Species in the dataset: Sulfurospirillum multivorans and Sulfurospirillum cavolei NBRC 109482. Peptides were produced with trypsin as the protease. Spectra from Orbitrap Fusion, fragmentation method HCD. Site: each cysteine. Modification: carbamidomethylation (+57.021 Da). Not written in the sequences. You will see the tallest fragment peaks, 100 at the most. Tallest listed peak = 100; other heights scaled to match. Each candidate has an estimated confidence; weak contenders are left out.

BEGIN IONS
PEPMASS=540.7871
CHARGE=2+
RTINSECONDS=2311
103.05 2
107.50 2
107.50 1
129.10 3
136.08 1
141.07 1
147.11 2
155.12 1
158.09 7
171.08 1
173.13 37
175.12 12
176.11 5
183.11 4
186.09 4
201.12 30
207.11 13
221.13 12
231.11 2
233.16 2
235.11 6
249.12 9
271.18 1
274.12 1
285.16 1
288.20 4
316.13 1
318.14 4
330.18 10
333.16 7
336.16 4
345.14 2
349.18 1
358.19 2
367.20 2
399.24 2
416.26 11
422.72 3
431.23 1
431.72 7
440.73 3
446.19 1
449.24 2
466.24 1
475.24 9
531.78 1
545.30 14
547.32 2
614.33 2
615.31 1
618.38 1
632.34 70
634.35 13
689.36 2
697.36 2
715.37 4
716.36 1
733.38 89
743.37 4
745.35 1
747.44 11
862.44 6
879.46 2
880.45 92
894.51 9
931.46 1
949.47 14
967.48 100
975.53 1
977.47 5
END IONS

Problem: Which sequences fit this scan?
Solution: ISFTSEQIR, 99%

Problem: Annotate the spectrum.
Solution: y1-NH3 = 158.09; a2 = 173.13; y1 = 175.12; b2-H2O = 183.11; b2 = 201.12; int(SF-CO) = 207.11; int(FT-CO) = 221.13; int(FT-H2O) = 231.11; int(SF) = 235.11; int(FT) = 249.12; y2-NH3 = 271.18; y2 = 288.20; int(SFT-H2O) = 318.14; b3-H2O = 330.18; int(SFT) = 336.16; int(SEQ) = 345.14; y6-H2O++ = 358.19; y6++ = 367.20; y3-NH3 = 399.24; y3 = 416.26; b4-H2O = 431.23; y7-H2O++ = 431.72; y7++ = 440.73; int(TSEQ) = 446.19; b4 = 449.24; y8-H2O++ = 475.24; precursor-H2O++ = 531.78; y4 = 545.30; y5-H2O = 614.33; y5-NH3 = 615.31; y5 = 632.34; y6-H2O = 715.37; y6-NH3 = 716.36; y6 = 733.38; y7-H2O = 862.44; y7 = 880.45; y8-H2O = 949.47; y8 = 967.48
Probable co-eluting peptide: NAFISSSVVR (2+, m/z 540.30): b2 = 186.09; b3 = 333.16; y5 = 547.32; y6 = 634.35; y7 = 747.44; y8 = 894.51